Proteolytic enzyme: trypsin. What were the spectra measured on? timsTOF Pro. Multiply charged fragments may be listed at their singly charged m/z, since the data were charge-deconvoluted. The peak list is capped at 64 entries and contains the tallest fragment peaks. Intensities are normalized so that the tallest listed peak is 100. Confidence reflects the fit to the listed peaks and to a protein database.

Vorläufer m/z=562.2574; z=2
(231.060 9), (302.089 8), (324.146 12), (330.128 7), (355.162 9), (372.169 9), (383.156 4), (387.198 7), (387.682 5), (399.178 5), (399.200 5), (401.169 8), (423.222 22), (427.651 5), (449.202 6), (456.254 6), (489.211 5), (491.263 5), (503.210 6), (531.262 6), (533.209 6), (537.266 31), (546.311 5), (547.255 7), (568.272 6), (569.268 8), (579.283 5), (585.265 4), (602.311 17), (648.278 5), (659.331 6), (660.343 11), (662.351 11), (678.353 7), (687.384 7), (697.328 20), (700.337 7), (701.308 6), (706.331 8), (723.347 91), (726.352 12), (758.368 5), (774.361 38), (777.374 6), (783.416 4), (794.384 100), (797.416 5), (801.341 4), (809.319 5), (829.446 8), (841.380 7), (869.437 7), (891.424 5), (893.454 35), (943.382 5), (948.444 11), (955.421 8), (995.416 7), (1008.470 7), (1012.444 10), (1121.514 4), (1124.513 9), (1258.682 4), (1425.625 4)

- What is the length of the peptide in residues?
  It has 9 residues.

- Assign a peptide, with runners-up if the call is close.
  N[Deamidated]DVAWNFEK 0.98

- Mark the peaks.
  y3	423.22
y4	537.27
y5	723.35
y6	794.38
y7	893.45
y8	1008.47
b2	231.06
b3	330.13
b4	401.17
y5-NH3	706.33
b4-H2O	383.16
int. AWN	372.17

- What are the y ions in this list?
  y3, y4, y5, y6, y7 and y8.

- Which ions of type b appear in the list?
  b2, b3 and b4.

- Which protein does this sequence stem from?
  Glutathione peroxidase 1 (GPX1, P07203), residues 158 to 166.